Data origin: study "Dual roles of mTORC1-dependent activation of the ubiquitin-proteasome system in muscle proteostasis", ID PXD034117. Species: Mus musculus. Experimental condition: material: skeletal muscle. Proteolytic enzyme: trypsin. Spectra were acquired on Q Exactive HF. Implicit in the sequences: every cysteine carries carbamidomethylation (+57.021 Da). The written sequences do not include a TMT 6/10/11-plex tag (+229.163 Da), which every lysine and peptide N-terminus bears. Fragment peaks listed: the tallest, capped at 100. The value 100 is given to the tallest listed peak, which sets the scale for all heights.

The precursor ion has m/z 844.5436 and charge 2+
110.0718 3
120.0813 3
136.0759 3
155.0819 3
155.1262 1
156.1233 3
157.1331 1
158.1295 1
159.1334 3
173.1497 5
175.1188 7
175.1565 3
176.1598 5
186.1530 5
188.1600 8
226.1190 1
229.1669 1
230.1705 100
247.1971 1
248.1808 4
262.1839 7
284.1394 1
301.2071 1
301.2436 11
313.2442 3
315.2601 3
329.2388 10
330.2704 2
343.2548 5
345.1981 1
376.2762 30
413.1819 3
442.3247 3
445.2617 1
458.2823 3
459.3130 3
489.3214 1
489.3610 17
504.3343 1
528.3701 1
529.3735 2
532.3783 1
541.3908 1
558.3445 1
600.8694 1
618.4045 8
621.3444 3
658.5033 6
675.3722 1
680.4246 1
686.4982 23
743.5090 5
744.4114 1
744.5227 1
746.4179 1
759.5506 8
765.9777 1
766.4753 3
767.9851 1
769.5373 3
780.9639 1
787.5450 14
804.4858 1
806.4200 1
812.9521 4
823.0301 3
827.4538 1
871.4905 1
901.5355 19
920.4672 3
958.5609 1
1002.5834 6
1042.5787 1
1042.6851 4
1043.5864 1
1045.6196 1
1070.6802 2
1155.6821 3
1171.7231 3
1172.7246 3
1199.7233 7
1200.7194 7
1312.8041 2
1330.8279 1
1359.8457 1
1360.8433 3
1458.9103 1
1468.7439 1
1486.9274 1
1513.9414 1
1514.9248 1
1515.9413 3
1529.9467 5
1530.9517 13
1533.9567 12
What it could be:
1. VKTPWELK (prob. 0.99)
Mods: only the fixed ones; Elemental formula: C72[13C]12H137N14[15N]3O18; Monoisotopic mass: 1687.0641 Da; Precursor mass error: +5.1 ppm; Share of listed intensity explained: 61%; Bonds covered: 7 of 7; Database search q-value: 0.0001
Interpreted peaks:
- 230.1705: whole tag
- 301.2436: a1
- 329.2388: b1
- 376.2762: y1
- 413.1819: PWE internal
- 489.3610: y2
- 618.4045: y3
- 658.5033: a2
- 680.4246: y7++
- 686.4982: b2
- 759.5506: a3
- 769.5373: b3-H2O
- 787.5450: b3
- 804.4858: y4
- 901.5355: y5
- 1002.5834: y6
- 1042.6851: a5
- 1070.6802: b5
- 1171.7231: a6
- 1172.7246: a6 13C
- 1199.7233: b6
- 1200.7194: b6 13C
- 1312.8041: b7
- 1359.8457: y7